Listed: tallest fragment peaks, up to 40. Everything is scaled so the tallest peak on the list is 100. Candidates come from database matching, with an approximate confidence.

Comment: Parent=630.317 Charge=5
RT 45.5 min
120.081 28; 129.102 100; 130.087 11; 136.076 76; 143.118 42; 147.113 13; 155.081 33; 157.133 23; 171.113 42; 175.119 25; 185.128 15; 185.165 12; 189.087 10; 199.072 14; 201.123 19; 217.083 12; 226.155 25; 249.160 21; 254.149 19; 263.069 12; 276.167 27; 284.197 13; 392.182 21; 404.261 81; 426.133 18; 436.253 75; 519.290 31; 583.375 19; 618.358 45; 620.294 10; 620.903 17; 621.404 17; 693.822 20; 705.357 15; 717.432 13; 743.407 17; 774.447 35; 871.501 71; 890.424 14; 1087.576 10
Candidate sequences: {"VAIYDPKVEHEQIYM[Oxidation]DLSEPGVVDTRK": "highly likely"}
Monoisotopic mass: 3146.5594 Da; Intensity explained: 80%; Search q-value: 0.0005; Observed mass: 3146.549 Da
Explained peaks: 129.102: y1-18, 130.087: y1-17, 136.076: Imm-Y, 143.118: a2, 147.113: y1, 155.081: int PG, 157.133: int AI-28, 171.113: b2, 185.128: int AI, 189.087: int SE-28, 199.072: int SE-18, 201.123: int LS, 217.083: int SE, 226.155: int PK, 254.149: int PGV, 263.069: int M[Oxidation]D, 284.197: b3, 392.182: int IYD, 404.261: y3, 426.133: int YM[Oxidation]D, 436.253: y8(2+), 519.290: y4, 618.358: y5, 705.357: b12(2+), 717.432: y6, 774.447: y7, 871.501: y8, 1087.576: y10

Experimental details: The peptides come from proteins digested with trypsin. How were the spectra acquired? On Q Exactive, using HCD.